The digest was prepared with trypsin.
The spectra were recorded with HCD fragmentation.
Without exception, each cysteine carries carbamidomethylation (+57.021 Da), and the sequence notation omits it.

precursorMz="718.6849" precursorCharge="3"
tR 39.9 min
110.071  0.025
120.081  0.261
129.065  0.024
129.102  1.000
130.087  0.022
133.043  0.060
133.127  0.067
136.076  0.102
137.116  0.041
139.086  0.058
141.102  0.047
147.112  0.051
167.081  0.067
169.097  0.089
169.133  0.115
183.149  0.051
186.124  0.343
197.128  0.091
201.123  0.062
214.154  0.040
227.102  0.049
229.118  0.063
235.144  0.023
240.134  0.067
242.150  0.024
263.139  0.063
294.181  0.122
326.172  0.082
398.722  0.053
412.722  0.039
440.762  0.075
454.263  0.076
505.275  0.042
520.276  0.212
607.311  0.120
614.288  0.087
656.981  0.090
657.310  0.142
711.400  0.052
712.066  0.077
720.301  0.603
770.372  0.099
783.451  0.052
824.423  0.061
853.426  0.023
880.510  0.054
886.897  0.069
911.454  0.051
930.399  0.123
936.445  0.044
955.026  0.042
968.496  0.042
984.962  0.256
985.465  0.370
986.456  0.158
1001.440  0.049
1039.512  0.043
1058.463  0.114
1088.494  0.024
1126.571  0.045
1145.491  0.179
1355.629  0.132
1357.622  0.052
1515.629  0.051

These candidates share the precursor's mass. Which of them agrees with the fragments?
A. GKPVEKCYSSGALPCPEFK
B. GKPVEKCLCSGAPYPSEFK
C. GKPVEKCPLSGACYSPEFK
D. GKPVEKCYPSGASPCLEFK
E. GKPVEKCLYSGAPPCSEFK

GKPVEKCPLSGACYSPEFK, listed as C. Matching b and y ions: 8 for A, 9 for B, 14 for C, 7 for D and 7 for E.

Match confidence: 0.99
Peaks accounted for:
120.081 → F immonium
129.102 → y1-H2O
130.087 → y1-NH3
133.043 → C(cam) immonium
136.076 → Y immonium
147.112 → y1
169.097 → b2-NH3
186.124 → b2
294.181 → y2
326.172 → internal PVE
454.263 → internal KPVE
505.275 → b9^2+
520.276 → y4
607.311 → y5
656.981 → y17^3+
657.310 → y17^3+ M+1
770.372 → y6
886.897 → y15^2+
930.399 → y7
984.962 → y17^2+
985.465 → y17^2+ M+1
1001.440 → y8
1058.463 → y9
1145.491 → y10
1355.629 → y12